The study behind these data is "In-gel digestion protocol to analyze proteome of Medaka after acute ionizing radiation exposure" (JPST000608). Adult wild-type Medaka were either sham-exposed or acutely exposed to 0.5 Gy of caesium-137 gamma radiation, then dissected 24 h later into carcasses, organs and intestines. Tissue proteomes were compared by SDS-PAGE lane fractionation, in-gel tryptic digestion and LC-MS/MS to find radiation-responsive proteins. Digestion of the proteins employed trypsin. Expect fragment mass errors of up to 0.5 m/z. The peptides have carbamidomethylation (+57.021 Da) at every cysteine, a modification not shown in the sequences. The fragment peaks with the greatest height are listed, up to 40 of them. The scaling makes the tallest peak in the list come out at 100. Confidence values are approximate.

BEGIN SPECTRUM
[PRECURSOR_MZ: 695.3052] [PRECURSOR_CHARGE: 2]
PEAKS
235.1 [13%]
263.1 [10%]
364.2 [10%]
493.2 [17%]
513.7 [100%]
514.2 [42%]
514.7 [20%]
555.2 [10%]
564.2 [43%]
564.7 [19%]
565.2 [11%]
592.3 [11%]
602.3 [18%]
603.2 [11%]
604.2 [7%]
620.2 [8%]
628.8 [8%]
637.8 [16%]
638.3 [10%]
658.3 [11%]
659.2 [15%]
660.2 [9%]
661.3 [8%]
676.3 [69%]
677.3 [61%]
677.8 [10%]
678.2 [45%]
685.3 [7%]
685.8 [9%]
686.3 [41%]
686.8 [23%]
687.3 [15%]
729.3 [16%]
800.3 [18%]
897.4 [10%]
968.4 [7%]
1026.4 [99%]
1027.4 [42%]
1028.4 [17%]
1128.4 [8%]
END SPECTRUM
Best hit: DFTPEAHVACDK
Assignment confidence: 99%
Other contenders: none found
PTMs: only the fixed ones; Formula: C59H88N16O21S; Stretches of unproven order: P4-E5, D11-K12
Annotation:
* 235.1 = a2+
* 263.1 = b2+
* 364.2 = b3+
* 493.2 = y4+
* 513.7 = y9++
* 555.2 = y10-H2O++
* 564.2 = y10++
* 592.3 = y5+
* 628.8 = y11-H2O++
* 637.8 = y11++
* 661.3 = b6+
* 686.3 = prec-H2O++
* 729.3 = y6+
* 800.3 = y7+
* 897.4 = b8+
* 968.4 = b9+
* 1026.4 = y9+
* 1027.4 = y9+ iso1
* 1128.4 = b10+